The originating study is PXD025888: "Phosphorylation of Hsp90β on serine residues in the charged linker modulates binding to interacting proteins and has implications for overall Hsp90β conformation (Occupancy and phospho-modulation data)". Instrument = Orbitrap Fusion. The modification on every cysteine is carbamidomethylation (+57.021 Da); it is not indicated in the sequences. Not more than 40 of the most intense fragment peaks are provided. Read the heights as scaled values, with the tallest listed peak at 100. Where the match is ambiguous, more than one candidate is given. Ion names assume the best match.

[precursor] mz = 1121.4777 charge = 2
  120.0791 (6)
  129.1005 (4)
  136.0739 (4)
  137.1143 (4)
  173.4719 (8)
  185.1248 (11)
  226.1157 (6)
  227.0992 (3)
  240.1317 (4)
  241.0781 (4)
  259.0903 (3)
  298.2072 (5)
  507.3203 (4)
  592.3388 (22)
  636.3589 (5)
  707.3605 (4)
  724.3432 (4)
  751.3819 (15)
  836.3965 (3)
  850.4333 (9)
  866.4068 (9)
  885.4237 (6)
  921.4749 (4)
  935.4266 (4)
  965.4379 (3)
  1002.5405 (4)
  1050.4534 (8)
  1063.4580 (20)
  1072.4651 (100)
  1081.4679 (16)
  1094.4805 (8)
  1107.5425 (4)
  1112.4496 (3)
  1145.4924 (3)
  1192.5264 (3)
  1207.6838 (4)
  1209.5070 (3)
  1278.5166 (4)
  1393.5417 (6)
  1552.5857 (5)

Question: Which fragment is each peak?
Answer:
Imm-F 120.0791
y1 185.1248
EE-H2O internal 241.0781
EE internal 259.0903
y2 298.2072
b4 507.3203
y4 592.3388
b5 636.3589
y5 707.3605
b6 751.3819
y6 836.3965
b7 866.4068
b8-H3PO4 935.4266
y7 965.4379
b9-H3PO4 1050.4534
p-H3PO4++ 1072.4651
y8 1094.4805
p-H2O++ 1112.4496
y9 1209.5070
y10-H3PO4 1278.5166
y11-H3PO4 1393.5417
b13-H3PO4 1552.5857

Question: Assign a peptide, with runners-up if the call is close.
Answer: {"R[Label:13C(6)15N(4)]NLLEDDS[Phospho]DEEEDFFLR[Label:13C(6)15N(4)]": "very strong"}